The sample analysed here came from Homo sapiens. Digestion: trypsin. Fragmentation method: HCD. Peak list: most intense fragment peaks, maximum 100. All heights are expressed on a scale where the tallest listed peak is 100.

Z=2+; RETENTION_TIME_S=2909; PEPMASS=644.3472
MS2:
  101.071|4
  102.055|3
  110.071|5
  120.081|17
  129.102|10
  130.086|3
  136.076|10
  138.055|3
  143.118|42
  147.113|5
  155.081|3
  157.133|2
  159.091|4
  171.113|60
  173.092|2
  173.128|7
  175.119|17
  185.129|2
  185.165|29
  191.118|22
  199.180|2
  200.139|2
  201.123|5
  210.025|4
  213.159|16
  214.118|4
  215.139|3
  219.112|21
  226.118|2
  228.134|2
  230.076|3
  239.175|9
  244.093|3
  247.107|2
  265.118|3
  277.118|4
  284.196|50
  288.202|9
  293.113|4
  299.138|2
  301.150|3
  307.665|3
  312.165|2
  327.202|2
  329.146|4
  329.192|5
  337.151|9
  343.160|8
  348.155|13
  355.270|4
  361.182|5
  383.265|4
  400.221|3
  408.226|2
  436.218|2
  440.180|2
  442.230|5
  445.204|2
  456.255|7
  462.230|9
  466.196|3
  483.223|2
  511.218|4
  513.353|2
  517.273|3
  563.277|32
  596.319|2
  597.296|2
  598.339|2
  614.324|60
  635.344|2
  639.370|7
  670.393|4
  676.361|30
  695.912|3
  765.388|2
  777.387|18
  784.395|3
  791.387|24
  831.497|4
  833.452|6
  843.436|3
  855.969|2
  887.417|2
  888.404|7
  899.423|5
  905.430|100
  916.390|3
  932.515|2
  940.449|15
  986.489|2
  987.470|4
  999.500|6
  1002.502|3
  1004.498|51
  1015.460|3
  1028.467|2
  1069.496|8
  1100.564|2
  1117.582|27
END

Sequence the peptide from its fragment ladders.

A precursor at m/z 644.3472 with charge 2+ means a neutral mass of 1286.680 Da.

y ladder from the C-terminus, baseline water + proton = 19.018:
y1 175.119: +156.101 = R
y 361.182: +186.063 = a gap consistent with W, or A + D, or E + G
y 462.230: +101.048 = T
y 563.277: +101.047 = T
y 676.361: +113.084 = L/I
y 791.387: +115.026 = a mass that would fit D
y 905.430: +114.043 = N
y 1004.498: +99.068 = V
y 1117.582: +113.084 = L/I
From the last y ion up to MH+: 170.11 = a gap consistent with A + V, or G + L/I

Reading from the N-terminal end, the b series starts at a proton (1.007):
b2 171.113: +170.106 = a gap consistent with A + V, or G + L/I
b3 284.196: +113.083 = L/I
b4 383.265: +99.069 = V

These steps get as far as <170.106>LVN<115.026>LTT<186.063>R, leaving the gaps open. Read L as L or I.

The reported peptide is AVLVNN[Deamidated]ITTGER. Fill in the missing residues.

170.106 = AV (calculated 170.106)
115.026 = N[Deamidated] (calculated 115.027)
186.063 = GE (calculated 186.064)
Calculated mass 1286.683 Da; observed 1286.680 Da.

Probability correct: 99%
Explained peaks:
* 175.119 = y1
* 361.182 = y3
* 462.230 = y4
* 563.277 = y5
* 676.361 = y6
* 791.387 = y7
* 905.430 = y8
* 1004.498 = y9
* 1117.582 = y10
* 171.113 = b2
* 284.196 = b3
* 383.265 = b4
* 445.204 = y4-NH3
* 887.417 = y8-H2O
* 888.404 = y8-NH3
* 986.489 = y9-H2O
* 987.470 = y9-NH3
* 1100.564 = y10-NH3
* 143.118 = a2
* 355.270 = a4
* 635.344 = precursor-H2O^2
* 185.165 = int VL-CO
* 213.159 = int VL
* 214.118 = int VN
* 215.139 = int IT
* 230.076 = int NN[Deamidated]
* 327.202 = int LVN
* 329.146 = int VNN[Deamidated]
* 343.160 = int NN[Deamidated]I
* 442.230 = int LVNN[Deamidated]
* 102.055 = immonium E